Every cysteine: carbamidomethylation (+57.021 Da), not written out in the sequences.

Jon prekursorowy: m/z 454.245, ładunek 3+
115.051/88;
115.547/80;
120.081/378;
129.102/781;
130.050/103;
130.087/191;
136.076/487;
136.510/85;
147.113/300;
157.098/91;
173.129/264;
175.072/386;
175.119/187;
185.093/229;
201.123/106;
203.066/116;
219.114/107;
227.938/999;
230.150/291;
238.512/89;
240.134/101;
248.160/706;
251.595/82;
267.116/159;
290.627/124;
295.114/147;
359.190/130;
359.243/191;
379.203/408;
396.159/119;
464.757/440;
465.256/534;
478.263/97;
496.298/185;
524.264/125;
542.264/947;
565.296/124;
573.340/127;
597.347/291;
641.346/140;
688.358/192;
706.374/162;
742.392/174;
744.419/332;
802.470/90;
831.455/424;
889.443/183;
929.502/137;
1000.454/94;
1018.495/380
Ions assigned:
y1	147.113
y2	248.160
y3	379.203
y4	542.264
y6	742.392
y7	889.443
y8	1018.495
b6	706.374
y1-H2O	129.102
y1-NH3	130.087
y2-H2O	230.150
y4-H2O	524.264
b6-H2O	688.358
internal TKE	359.190
internal YMT	396.159
immonium F	120.081
immonium Y	136.076
Possible sequences:
1. LTKEFSIYMTK	99%
Formula: C63H101N13O18S; Theoretical neutral mass: 1359.7108 Da; Matched intensity: 47%; Bond coverage: 8 of 10; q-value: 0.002; Source protein: Aspartate aminotransferase (Got2, G5AW57); Position in protein: 394-404; Protein's organism: Heterocephalus glaber; Stretches of unproven order: L1-K3

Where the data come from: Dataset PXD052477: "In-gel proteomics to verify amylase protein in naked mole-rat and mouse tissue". Species in the dataset: Mus musculus and Heterocephalus glaber. Enzyme: trypsin. How were the spectra acquired? On Orbitrap Exploris 480, using HCD.